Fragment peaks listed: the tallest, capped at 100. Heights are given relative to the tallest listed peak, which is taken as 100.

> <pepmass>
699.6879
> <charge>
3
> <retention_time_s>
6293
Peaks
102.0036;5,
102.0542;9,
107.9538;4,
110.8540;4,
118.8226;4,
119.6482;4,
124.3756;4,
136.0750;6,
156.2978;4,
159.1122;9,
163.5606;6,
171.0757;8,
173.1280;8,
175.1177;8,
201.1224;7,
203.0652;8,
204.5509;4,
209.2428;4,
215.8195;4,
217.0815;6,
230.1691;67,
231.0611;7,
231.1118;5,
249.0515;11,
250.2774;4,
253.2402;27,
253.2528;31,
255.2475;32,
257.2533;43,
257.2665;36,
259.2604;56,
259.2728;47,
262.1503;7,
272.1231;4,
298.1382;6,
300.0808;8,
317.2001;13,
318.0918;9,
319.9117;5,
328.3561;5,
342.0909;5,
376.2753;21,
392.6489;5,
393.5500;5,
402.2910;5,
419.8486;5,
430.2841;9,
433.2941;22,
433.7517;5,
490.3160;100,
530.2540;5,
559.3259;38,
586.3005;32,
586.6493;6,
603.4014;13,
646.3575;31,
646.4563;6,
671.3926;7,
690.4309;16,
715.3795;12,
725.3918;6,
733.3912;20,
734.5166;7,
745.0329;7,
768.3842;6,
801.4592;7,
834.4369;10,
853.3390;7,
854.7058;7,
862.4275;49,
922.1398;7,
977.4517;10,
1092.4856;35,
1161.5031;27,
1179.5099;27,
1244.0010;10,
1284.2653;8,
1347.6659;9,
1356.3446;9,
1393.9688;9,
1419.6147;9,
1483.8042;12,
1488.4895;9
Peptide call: [TMT6plex]-SIESSEN[Deamidated]DSVESIGGK[TMT6plex] (99%)
Error: -5.1 ppm
Source protein: Vitellogenin (MGAL_10B083961, A0A8B6F3S5)
Residues: 1583-1598
Species: Mytilus galloprovincialis
Observed mass: 2096.042 Da
Assignments: 102.0542 immonium E | 230.1691 cleaved tag | 300.0808 internal N[Deamidated]DS-H2O | 317.2001 b1 | 318.0918 internal N[Deamidated]DS | 376.2753 y1 | 402.2910 a2 | 430.2841 b2 | 433.2941 y2 | 490.3160 y3 | 559.3259 b3 | 603.4014 y4 | 646.3575 b4 | 690.4309 y5 | 715.3795 b5-H2O | 733.3912 b5 | 801.4592 y6-H2O | 834.4369 a6 | 862.4275 b6 | 977.4517 b7 | 1092.4856 b8 | 1161.5031 b9-H2O | 1179.5099 b9

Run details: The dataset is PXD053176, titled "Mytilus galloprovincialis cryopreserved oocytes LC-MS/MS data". Sample origin: Mytilus galloprovincialis. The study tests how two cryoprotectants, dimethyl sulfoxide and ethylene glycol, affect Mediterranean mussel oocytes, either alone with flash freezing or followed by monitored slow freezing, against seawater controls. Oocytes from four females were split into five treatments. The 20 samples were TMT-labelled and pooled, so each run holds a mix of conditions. Conditions of this sample: material: oocytes; multiplexed conditions: seawater control, DMSO 1.5 M, ethylene glycol 1.5 M, each cryoprotectant with flash freezing or monitored slow freezing; fraction: 1. Protease: trypsin. The instrument used was LTQ Orbitrap Elite.